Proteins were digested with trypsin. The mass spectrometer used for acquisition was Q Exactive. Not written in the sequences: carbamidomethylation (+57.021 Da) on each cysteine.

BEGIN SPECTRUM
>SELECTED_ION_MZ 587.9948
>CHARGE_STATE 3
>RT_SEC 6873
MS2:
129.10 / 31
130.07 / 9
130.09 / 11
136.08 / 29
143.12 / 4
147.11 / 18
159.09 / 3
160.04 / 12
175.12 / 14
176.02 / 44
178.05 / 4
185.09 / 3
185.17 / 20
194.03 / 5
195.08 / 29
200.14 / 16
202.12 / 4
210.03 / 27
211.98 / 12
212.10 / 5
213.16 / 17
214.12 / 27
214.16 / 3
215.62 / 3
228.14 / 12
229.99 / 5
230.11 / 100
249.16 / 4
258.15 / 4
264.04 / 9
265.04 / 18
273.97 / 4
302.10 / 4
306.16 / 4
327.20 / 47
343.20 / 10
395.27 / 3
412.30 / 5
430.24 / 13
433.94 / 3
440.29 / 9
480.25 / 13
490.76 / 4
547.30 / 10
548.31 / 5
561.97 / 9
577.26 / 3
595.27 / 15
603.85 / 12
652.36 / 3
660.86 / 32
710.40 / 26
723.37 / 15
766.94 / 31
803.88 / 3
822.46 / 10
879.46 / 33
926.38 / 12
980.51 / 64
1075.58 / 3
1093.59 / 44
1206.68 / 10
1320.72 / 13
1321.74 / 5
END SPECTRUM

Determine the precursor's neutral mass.
Neutral mass: 1760.963 Da; formula: (m/z − 1.00728) × 3.

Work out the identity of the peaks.
147.11 [y1] | 480.25 [y4] | 595.27 [y5] | 723.37 [y6] | 879.46 [y8] | 980.51 [y9] | 490.76 [y9^2] | 1093.59 [y10] | 547.30 [y10^2] | 1206.68 [y11] | 603.85 [y11^2] | 1320.72 [y12] | 660.86 [y12^2] | 710.40 [y13^2] | 766.94 [y14^2] | 230.11 [b2] | 343.20 [b3] | 129.10 [y1-H2O] | 130.09 [y1-NH3] | 258.15 [y2-H2O] | 1075.58 [y10-H2O] | 822.46 [y15-NH3^2] | 212.10 [b2-H2O] | 1321.74 [b13-H2O] | 202.12 [a2] | 185.17 [internal IV-CO] | 200.14 [internal NI-CO] | 213.16 [internal IV] | 214.12 [internal VN] | 228.14 [internal NI] | 327.20 [internal IVN] | 440.29 [internal IVNI]

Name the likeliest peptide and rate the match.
{"TQIVNILTGVKDGFEK": "99%"}

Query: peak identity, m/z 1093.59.
Identity of m/z 1093.59: y10 - the last 10 residues (LTGVKDGFEK), charge 1+.

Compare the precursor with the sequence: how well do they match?
Calculated m/z 587.9964 implies an error of -2.7 ppm.

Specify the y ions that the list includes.
y1, y4, y5, y6, y8, y9, y10, y11, y12, y13 and y14.